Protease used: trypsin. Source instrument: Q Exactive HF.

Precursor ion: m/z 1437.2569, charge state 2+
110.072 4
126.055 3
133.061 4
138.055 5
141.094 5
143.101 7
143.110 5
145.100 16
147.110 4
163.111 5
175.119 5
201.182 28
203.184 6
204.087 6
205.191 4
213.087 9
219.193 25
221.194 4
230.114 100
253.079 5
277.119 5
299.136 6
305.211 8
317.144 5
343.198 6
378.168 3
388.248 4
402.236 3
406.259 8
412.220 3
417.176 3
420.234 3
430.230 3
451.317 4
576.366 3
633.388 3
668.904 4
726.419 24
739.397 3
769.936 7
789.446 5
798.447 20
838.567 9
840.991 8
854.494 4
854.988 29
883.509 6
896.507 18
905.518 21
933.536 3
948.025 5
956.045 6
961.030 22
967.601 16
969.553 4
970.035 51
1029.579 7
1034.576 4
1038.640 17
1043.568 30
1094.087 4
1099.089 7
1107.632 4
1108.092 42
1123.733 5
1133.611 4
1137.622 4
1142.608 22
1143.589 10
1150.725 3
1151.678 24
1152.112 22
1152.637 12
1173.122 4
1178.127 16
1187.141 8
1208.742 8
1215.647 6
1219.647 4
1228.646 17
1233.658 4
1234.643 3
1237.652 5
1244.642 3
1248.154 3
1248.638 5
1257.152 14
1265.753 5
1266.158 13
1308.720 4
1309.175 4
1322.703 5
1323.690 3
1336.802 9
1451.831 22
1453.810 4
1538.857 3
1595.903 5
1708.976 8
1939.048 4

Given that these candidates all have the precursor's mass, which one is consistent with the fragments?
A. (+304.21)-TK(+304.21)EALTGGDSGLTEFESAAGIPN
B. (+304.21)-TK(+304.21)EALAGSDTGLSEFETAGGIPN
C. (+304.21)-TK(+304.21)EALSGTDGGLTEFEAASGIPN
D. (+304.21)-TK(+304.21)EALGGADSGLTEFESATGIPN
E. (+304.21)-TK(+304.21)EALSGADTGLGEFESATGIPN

D fits best.

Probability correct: 0.99
Interpreted peaks: 133.061: y_1 | 230.114: y_2 | 343.198: y_3 | 1234.643: y_22++ | 406.259: b_1 | 838.567: b_2 | 967.601: b_3 | 1038.640: b_4 | 1208.742: b_6 | 1265.753: b_7 | 1336.802: b_8 | 1451.831: b_9 | 1538.857: b_10 | 1595.903: b_11 | 798.447: b_11++ | 1708.976: b_12 | 854.988: b_12++ | 905.518: b_13++ | 1939.048: b_14 | 970.035: b_14++ | 1043.568: b_15++ | 1108.092: b_16++ | 1187.141: b_18++ | 1237.652: b_19++ | 1266.158: b_20++ | 1322.703: b_21++ | 213.087: y_2-NH3 | 789.446: b_11-H2O++ | 896.507: b_13-H2O++ | 961.030: b_14-H2O++ | 1034.576: b_15-H2O++ | 1099.089: b_16-H2O++ | 1142.608: b_17-H2O++ | 1178.127: b_18-H2O++ | 1228.646: b_19-H2O++ | 1257.152: b_20-H2O++ | 277.119: internal-EF | 317.144: internal-SATG | 378.168: internal-TEF | 633.388: internal-K(+304.21)EA | 305.211: intact tag